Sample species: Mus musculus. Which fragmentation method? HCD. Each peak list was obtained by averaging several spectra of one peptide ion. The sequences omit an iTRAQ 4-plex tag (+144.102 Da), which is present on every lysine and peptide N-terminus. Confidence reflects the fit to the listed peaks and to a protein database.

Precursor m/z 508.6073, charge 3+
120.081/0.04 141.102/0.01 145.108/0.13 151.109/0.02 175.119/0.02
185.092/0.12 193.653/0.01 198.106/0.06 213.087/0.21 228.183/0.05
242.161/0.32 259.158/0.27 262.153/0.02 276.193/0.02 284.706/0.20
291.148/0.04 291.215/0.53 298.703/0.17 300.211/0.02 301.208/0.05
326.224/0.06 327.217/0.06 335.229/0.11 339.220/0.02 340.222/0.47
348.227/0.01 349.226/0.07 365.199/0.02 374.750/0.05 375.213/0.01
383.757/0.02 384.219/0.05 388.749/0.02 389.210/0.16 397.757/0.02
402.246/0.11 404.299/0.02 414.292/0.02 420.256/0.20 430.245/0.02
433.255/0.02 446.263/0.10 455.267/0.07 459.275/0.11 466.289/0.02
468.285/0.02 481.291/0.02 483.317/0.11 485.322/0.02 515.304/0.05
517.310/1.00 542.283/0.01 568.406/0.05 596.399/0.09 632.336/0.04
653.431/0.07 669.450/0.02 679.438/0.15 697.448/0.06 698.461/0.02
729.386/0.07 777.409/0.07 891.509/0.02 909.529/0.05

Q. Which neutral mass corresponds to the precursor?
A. 1522.800 Da, where the mass equals 3 times (m/z − 1.00728).

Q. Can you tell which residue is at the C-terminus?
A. The residue is lysine (K).

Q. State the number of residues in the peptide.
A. 10 amino acid residues.

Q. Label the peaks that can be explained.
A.
ion	m/z
y3	517.310
y1	291.215
b3-H3PO4²⁺	242.161
y3²⁺	259.158
internal PD	213.087
y2	420.256
b4-H3PO4²⁺	298.703
b5-H2O²⁺	389.210
cleaved tag	145.108
internal PD-CO	185.092
b3-H3PO4	483.317
y2-H2O	402.246
b4-H3PO4	596.399
b5-H3PO4²⁺	349.226
y5	729.386
b5-H2O	777.409
b7-H3PO4²⁺	455.267
b5-H3PO4	697.448
b7-H3PO4	909.529
b1	301.208
y4	632.336
b3²⁺	291.148
y5²⁺	365.199
b2	414.292
b1²⁺	151.109
b6-H3PO4²⁺	397.757
b5-H3PO4 iso1	698.461

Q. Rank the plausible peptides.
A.
- RLS[Phospho]LTPDPEK | 0.99

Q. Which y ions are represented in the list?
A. y1, y2, y3, y4 and y5.

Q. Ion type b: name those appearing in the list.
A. b1, b2 and b3.

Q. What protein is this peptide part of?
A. FK506-binding protein 15 (Fkbp15, Q6P9Q6), residues 1089 to 1098.

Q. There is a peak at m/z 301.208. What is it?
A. The signal at m/z 301.208 is annotated b1: the first residue (R), charge 1+.